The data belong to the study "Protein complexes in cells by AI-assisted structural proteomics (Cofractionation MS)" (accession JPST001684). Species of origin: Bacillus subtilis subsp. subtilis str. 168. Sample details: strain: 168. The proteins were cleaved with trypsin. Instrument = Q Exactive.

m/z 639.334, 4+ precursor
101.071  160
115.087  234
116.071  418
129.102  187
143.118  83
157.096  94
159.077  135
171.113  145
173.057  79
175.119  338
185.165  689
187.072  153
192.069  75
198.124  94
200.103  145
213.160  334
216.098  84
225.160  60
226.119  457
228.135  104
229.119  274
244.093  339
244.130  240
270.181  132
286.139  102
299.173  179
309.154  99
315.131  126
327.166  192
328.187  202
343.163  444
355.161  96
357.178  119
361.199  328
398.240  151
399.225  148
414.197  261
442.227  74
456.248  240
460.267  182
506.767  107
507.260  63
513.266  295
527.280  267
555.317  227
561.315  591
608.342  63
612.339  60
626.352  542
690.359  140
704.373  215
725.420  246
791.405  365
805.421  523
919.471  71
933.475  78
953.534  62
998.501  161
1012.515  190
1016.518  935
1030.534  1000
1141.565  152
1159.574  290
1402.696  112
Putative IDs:
1. VLDGAVAVLDAQSGVEPQTE[+14.0157]TVWR - 50%
2. VLDGAVAVLDAQSGVE[+14.0157]PQTETVWR - 40%
Positional isomers that this scan does not fully resolve.
Organism: Bacillus subtilis
Precursor neutral mass: 2553.307 Da
Marked peaks (best match):
101.071  160 "Imm-Q"
115.087  234 "?"
116.071  418 "?"
129.102  187 "internal-GV-CO"
143.118  83 "internal-AV-CO"
157.096  94 "internal-GV"
159.077  135 "internal-DA-CO"
171.113  145 "internal-AV"
173.057  79 "internal-DG"
175.119  338 "y1"
185.165  689 "a2"
187.072  153 "internal-DA"
192.069  75 "?"
198.124  94 "internal-PQ-CO"
200.103  145 "internal-AQ"
213.160  334 "b2"
216.098  84 "internal-QS"
225.160  60 "?"
226.119  457 "internal-PQ"
228.135  104 "internal-GAV"
229.119  274 "internal-LD"
244.093  339 "internal-DGA"
244.130  240 "internal-SGV"
270.181  132 "internal-VAV"
286.139  102 "internal-LDG"
299.173  179 "internal-GAVA"
309.154  99 "internal-PQT-H2O"
315.131  126 "internal-DAQ"
327.166  192 "internal-PQT"
328.187  202 "b3"
343.163  444 "internal-DGAV"
355.161  96 "internal-EPQ"
357.178  119 "internal-LDGA"
361.199  328 "y2"
398.240  151 "?"
399.225  148 "internal-AVLD"
414.197  261 "?"
442.227  74 "?"
456.248  240 "b5"
460.267  182 "y3"
506.767  107 "y8-H2O++"
507.260  63 "y8-NH3++"
513.266  295 "?"
527.280  267 "?"
555.317  227 "b6"
561.315  591 "y4"
608.342  63 "b7-H2O"
612.339  60 "?"
626.352  542 "b7"
690.359  140 "?"
704.373  215 "y5"
725.420  246 "b8"
791.405  365 "?"
805.421  523 "y6"
919.471  71 "?"
933.475  78 "y7"
953.534  62 "b10"
998.501  161 "?"
1012.515  190 "y8-H2O"
1016.518  935 "?"
1030.534  1000 "y8"
1141.565  152 "y9-H2O"
1159.574  290 "y9"
1402.696  112 "y12"